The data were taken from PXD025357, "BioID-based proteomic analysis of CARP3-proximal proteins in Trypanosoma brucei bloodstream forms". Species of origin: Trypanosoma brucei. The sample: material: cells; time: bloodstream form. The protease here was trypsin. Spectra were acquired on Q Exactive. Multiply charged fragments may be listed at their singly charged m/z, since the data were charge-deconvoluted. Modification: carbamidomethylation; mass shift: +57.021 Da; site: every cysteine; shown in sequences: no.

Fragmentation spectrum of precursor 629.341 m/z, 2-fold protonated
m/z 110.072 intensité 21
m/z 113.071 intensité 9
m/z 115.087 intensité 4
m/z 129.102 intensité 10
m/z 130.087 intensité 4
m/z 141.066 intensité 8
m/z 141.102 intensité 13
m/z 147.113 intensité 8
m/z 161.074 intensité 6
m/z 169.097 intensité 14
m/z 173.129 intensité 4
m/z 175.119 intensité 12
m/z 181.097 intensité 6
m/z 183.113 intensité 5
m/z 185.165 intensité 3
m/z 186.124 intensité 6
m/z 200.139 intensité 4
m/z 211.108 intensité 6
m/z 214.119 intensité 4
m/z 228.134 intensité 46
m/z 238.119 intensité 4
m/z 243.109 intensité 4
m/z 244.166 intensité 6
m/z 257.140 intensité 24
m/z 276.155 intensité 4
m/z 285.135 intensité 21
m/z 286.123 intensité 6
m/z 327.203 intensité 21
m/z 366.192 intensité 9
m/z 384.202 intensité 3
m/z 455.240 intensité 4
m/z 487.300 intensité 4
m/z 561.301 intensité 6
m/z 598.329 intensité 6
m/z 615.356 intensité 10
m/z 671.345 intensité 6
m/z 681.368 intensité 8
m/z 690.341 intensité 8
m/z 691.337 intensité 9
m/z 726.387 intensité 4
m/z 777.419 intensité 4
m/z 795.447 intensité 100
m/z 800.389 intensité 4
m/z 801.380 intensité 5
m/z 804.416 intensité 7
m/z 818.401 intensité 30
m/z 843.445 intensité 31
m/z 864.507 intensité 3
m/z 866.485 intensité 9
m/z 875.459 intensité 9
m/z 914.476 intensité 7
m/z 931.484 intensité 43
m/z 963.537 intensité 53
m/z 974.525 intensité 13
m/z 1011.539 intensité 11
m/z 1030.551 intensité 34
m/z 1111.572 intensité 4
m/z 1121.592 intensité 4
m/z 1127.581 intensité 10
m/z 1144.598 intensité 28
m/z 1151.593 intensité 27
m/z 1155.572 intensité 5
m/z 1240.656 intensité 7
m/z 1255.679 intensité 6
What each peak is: 129.10 (y1-H2O), 130.09 (y1-NH3), 147.11 (y1), 200.14 (a2), 211.11 (b2-NH3), 228.13 (b2), 276.16 (y2), 327.20 (b3), 561.30 (y4), 690.34 (y5), 800.39 (y6-H2O), 801.38 (y6-NH3), 818.40 (y6), 931.48 (y7), 1030.55 (y8), 1111.57 (b9), 1144.60 (y9)
First choice: INVIQEREEK (confidence 99%)
Chemical formula: C53H92N16O19 | Bonds covered: 8 of 9 | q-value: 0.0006 | Species: Trypanosoma brucei